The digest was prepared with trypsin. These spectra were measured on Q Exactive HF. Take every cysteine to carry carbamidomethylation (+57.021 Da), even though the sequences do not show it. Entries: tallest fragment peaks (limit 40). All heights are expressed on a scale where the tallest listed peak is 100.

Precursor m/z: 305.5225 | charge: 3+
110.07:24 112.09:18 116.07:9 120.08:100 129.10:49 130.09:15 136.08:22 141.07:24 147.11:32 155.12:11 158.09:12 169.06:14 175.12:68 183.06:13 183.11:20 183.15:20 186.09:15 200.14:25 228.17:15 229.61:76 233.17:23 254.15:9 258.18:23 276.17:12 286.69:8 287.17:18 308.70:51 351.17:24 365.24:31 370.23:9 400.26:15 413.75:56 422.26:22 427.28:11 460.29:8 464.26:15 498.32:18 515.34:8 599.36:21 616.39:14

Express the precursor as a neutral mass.
(m/z − 1.00728) × 3 = 913.546 Da.

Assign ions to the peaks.
175.12 is y1 +R | 515.34 is y4 +AIR | 258.18 is y4^2+ | 616.39 is y5 +T | 308.70 is y5^2+ | 365.24 is y6^2+ +I | 422.26 is y7^2+ +N | 186.09 is b2 +AN | 427.28 is y3-NH3 | 599.36 is y5-NH3 | 413.75 is y7-NH3^2+ | 169.06 is b2-NH3 | 158.09 is a2 | 112.09 is R-NH3 immonium

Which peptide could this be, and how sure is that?
1) ANITAIRR, 0.99

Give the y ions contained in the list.
y1, y4, y5, y6 and y7.